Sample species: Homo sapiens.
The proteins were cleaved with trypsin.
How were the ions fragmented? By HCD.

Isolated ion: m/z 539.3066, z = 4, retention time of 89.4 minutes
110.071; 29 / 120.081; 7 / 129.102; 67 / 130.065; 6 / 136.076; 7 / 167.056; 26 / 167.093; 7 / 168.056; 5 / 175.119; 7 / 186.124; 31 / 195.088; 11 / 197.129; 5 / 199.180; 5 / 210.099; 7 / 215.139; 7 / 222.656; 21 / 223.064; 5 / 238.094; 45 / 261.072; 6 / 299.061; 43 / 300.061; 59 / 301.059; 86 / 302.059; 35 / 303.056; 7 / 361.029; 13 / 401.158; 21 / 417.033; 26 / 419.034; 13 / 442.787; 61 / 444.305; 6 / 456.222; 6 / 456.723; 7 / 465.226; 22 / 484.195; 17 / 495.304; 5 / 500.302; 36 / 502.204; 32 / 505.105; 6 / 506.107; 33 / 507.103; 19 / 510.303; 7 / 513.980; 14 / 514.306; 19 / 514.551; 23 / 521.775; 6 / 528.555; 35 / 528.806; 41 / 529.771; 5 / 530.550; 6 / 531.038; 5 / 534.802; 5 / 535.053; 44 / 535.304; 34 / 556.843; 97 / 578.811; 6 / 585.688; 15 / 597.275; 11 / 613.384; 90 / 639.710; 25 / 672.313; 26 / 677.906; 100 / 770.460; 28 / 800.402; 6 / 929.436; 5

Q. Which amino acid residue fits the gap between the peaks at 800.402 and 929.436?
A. The gap comes to 129.034. The residue that fits is glutamate (E), residue mass 129.043.

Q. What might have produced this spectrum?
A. [Carbamyl]-GHYTIGKEIIDLVLDRIR
Probability: 99%

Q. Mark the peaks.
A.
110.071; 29 [imm H] / 120.081; 7 [?] / 129.102; 67 [?] / 130.065; 6 [?] / 136.076; 7 [imm Y] / 167.056; 26 [?] / 167.093; 7 [?] / 168.056; 5 [?] / 175.119; 7 [y1] / 186.124; 31 [internal-GK] / 195.088; 11 [?] / 197.129; 5 [internal-TI-H2O] / 199.180; 5 [?] / 210.099; 7 [a2] / 215.139; 7 [internal-TI] / 222.656; 21 [y3++] / 223.064; 5 [?] / 238.094; 45 [b2] / 261.072; 6 [?] / 299.061; 43 [?] / 300.061; 59 [?] / 301.059; 86 [?] / 302.059; 35 [?] / 303.056; 7 [?] / 361.029; 13 [?] / 401.158; 21 [b3] / 417.033; 26 [?] / 419.034; 13 [?] / 442.787; 61 [y7++] / 444.305; 6 [y3] / 456.222; 6 [b8-H2O++] / 456.723; 7 [?] / 465.226; 22 [b8++] / 484.195; 17 [b4-H2O] / 495.304; 5 [?] / 500.302; 36 [y8++] / 502.204; 32 [b4] / 505.105; 6 [?] / 506.107; 33 [?] / 507.103; 19 [?] / 510.303; 7 [?] / 513.980; 14 [y13+++] / 514.306; 19 [?] / 514.551; 23 [?] / 521.775; 6 [b9++] / 528.555; 35 [?] / 528.806; 41 [?] / 529.771; 5 [?] / 530.550; 6 [?] / 531.038; 5 [?] / 534.802; 5 [p-H2O++++] / 535.053; 44 [p-NH3++++] / 535.304; 34 [p-NH3++++ M+1] / 556.843; 97 [y9++] / 578.811; 6 [?] / 585.688; 15 [?] / 597.275; 11 [b5-H2O] / 613.384; 90 [y10++] / 639.710; 25 [y16+++] / 672.313; 26 [b6] / 677.906; 100 [y11++] / 770.460; 28 [y13++] / 800.402; 6 [b7] / 929.436; 5 [b8]